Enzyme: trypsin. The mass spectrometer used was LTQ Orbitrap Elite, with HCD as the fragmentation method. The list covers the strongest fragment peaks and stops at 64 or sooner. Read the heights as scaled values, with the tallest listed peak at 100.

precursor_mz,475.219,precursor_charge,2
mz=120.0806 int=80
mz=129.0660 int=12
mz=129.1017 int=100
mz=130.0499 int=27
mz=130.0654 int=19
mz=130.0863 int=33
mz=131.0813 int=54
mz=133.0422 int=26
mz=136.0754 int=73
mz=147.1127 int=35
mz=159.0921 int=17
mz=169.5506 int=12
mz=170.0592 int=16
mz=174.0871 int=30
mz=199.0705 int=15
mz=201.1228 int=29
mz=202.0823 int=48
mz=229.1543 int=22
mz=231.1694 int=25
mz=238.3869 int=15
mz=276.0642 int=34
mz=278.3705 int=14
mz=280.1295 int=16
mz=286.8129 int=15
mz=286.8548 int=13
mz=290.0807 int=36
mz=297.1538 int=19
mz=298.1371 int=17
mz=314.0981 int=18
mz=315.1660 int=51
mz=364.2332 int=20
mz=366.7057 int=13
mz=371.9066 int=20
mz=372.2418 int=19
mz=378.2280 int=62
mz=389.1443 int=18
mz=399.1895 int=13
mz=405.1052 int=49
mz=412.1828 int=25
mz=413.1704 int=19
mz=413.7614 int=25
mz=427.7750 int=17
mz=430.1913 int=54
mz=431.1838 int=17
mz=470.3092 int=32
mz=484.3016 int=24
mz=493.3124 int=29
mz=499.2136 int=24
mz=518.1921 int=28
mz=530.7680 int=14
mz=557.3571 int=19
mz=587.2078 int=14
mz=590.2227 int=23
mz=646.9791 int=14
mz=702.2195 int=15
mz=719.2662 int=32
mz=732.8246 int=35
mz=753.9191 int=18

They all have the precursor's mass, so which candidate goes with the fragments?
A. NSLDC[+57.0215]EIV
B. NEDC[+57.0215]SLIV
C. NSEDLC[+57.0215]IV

(A)
Per candidate, the matched b and y ions number 6 for A, 2 for B and 3 for C.

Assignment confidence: high, 95%
Peak annotations: b4 (430.19) | b3 (315.17) | DC[+57.0215]E internal (405.11) | b2 (202.08) | b6 (719.27) | a2 (174.09) | LDC[+57.0215]E internal (518.19) | imm(C(cam)) (133.04) | y2 (231.17) | b4-H2O (412.18) | b5 (590.22) | b3-H2O (297.15) | b4-NH3 (413.17) | b3-NH3 (298.14)